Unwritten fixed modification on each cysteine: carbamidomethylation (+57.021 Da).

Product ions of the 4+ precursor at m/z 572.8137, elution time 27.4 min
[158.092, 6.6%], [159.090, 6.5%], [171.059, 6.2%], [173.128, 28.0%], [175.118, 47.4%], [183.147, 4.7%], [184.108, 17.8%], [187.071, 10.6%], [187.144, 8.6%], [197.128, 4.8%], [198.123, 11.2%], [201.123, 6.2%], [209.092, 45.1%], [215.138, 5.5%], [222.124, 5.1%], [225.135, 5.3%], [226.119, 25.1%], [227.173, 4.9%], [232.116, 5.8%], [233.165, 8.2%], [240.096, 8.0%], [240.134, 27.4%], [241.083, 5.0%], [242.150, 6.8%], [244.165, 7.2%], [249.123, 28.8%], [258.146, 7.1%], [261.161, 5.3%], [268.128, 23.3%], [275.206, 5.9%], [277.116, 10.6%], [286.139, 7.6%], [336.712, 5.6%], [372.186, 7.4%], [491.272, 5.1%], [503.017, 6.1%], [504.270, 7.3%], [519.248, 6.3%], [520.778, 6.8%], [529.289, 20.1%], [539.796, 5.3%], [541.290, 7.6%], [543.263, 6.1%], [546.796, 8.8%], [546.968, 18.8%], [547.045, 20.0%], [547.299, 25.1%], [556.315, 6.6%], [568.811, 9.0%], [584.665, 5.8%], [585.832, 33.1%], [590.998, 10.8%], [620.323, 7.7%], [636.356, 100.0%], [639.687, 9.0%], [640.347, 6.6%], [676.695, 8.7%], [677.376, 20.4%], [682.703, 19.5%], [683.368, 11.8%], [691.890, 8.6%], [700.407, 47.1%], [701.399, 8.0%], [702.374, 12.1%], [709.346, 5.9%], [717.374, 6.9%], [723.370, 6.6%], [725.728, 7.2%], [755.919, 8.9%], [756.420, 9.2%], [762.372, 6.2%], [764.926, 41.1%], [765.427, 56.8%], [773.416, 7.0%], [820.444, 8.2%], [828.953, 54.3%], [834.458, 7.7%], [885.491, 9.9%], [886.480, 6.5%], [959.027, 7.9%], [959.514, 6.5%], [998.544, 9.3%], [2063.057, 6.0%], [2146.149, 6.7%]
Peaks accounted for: y(1) +R 175.118 | y(4) +ISE 504.270 | y(6) +PT 702.374 | y(7) +A 773.416 | y(9)²⁺ +QR 529.289 | y(10)²⁺ +L 585.832 | y(11)²⁺ +T 636.356 | y(12)²⁺ +K 700.407 | y(13)²⁺ +E 764.926 | y(14)²⁺ +Q 828.953 | y(15)²⁺ +L 885.491 | y(16)²⁺ +F 959.027 | y(16)³⁺ 639.687 | y(17)³⁺ +E 682.703 | b(3) +NKE 372.186 | b(4) +F 519.248 | y(1)-NH3 158.092 | y(9)-NH3²⁺ 520.778 | y(12)-NH3²⁺ 691.890 | y(13)-H2O²⁺ 755.919 | y(13)-NH3²⁺ 756.420 | y(14)-NH3²⁺ 820.444 | b(2)-H2O 225.135 | b(2)-NH3 226.119 | internal IS-CO 173.128 | internal TL-CO 187.144 | internal TL-H2O 197.128 | internal IS 201.123 | internal TL 215.138 | internal FL-CO 233.165 | internal KE-H2O 240.134 | internal LQ 242.150 | internal EF-CO 249.123 | internal KE 258.146 | internal FL 261.161 | internal EF 277.116 | y(13)²⁺ iso1 765.427
Assignment: NKEFLQEKTLQRAPTISER 99%
PTMs: none
Chemical formula: C99H166N30O32
Theoretical neutral mass: 2287.2284 Da
Mass error: -1.2 ppm
Matched intensity: 61%
Bond coverage: 13 of 18
Neutral mass: 2287.226 Da

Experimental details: Species: Homo sapiens. Experimental condition: clinical group: rheumatoid arthritis; material: CD14+ monocytes; method: LC-MS/MS Q Exactive. The peptides come from proteins digested with trypsin. Which fragmentation method? HCD.